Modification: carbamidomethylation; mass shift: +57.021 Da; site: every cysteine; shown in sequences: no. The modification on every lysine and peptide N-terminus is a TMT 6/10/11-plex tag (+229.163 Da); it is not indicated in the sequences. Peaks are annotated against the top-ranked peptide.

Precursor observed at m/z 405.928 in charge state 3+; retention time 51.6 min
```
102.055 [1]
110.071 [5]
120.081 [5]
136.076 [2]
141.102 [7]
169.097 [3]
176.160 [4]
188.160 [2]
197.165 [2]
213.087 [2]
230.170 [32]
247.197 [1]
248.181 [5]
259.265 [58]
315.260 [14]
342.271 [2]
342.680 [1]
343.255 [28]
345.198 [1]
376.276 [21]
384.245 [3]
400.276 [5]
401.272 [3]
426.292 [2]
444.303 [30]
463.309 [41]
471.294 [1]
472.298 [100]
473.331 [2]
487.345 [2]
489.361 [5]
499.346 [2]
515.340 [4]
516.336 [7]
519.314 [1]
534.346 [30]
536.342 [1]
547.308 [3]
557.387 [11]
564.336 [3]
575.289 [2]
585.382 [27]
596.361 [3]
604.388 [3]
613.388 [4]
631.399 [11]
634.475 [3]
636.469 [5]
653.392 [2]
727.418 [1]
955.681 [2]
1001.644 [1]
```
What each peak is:
y1: 376.276
y2: 463.309
y3: 534.346
y4: 631.399
b1: 343.255
b2: 472.298
b3: 585.382
y3-H2O: 516.336
y4-H2O: 613.388
a1: 315.260
a2: 444.303
a3: 557.387
internal PA-CO: 141.102
internal PA: 169.097
immonium E: 102.055
tag ion: 230.170
Hits:
#1 IEIPASK: about even
#2 LEIPASK: less likely
I/L variants: identical fragment masses.

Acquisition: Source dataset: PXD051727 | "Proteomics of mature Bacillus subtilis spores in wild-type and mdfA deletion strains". The sample was sourced from Bacillus subtilis PY79. Experimental condition: strain: PY79; material: mature spores; extract: high pH reversed-phase peptide fraction; fraction: 5. The peptides result from digestion with trypsin. Recorded on Orbitrap Fusion.